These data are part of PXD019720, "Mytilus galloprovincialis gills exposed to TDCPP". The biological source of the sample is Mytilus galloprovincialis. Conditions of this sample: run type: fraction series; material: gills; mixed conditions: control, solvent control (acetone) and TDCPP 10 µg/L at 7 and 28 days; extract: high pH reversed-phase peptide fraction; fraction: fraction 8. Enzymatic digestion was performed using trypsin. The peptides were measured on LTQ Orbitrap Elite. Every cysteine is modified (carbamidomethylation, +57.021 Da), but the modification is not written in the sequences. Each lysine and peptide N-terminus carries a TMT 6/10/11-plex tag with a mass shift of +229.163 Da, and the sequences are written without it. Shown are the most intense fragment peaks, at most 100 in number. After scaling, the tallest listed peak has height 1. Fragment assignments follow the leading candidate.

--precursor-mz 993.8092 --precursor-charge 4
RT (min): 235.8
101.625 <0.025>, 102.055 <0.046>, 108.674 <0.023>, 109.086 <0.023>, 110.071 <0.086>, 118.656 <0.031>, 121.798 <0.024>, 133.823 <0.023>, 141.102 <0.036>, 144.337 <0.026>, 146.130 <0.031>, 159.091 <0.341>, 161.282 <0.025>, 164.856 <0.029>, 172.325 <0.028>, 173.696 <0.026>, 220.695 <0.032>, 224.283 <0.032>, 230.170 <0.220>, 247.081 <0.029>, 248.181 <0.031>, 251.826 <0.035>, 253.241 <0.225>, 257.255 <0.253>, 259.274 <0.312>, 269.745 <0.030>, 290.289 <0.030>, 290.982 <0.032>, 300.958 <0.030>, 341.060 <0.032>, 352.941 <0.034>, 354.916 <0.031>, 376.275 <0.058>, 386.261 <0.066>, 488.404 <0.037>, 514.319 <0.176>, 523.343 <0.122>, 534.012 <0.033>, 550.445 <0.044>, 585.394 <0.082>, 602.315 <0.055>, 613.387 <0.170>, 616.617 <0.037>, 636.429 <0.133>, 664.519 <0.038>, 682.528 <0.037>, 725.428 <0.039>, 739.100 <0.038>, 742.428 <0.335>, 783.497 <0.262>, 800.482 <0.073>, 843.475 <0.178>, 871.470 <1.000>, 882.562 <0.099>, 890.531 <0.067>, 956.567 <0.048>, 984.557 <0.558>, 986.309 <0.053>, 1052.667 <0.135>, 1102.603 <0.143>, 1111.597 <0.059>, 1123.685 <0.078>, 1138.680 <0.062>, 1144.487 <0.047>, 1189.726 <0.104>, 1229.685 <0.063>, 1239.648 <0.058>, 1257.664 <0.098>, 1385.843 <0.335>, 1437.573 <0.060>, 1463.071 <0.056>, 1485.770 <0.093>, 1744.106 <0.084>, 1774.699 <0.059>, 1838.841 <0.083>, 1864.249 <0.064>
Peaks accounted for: {"Imm-E": 102.055, "Imm-H": 110.071, "Imm-W": 159.091, "cleaved tag": 230.170, "y1": 376.275, "b2": 386.261, "b3": 514.319, "y2": 523.343, "a4": 585.394, "b4": 613.387, "y3": 636.429, "b5": 742.428, "y4": 783.497, "a6": 843.475, "b6": 871.470, "y5": 882.562, "b7": 984.557, "y7": 1052.667, "y8": 1189.726, "b9-H2O": 1239.648, "b9": 1257.664, "y10": 1385.843, "b11": 1485.770}
Potential peptides:
  GVQVEEIWSLDPDSFANLKPVHGLVFLFK [confident, 99%]
Monoisotopic mass: 3971.2169 Da
Precursor error: -2.3 ppm
Matched intensity: 62%
Bond coverage: 16 of 28
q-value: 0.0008
From protein: Ubiquitin carboxyl-terminal hydrolase (MGAL_10B093906, A0A8B6C5W8)
Protein positions: 29-57
Protein's organism: Mytilus galloprovincialis
Residues the ladder does not order: G1-V2, W8-S9, L10-D11, P12-K19, P20-V21, G23-L24